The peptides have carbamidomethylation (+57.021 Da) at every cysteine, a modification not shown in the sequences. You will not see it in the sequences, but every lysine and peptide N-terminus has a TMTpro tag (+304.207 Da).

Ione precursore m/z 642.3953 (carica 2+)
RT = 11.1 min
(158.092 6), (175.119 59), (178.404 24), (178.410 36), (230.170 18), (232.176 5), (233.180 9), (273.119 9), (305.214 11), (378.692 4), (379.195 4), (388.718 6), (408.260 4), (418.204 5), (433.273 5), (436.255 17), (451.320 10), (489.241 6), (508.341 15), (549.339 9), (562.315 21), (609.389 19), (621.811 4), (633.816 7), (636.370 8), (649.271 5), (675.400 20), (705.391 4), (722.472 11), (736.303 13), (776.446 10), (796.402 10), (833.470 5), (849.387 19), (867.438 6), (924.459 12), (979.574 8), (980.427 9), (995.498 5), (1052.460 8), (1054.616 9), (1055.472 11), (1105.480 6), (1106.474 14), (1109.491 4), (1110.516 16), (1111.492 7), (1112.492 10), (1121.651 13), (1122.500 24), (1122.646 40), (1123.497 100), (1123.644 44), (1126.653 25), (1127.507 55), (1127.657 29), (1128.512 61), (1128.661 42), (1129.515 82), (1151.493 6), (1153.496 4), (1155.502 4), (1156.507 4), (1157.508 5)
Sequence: GAEITGK (0.90)
Modifications: only the fixed ones; Calculated monoisotopic mass: 1282.7742 Da; Error: +1.4 ppm; Explained intensity: 12%; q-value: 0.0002
Ions assigned:
cleaved tag: 305.214
b2: 433.273
y1: 451.320
y2: 508.341
b3: 562.315
y3: 609.389
b4: 675.400
y4: 722.472
b5: 776.446
b6: 833.470

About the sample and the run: The sample was sourced from Homo sapiens. Enzymatic digestion was performed using trypsin. Instrument used: Orbitrap Fusion Lumos. Fragmentation used: HCD.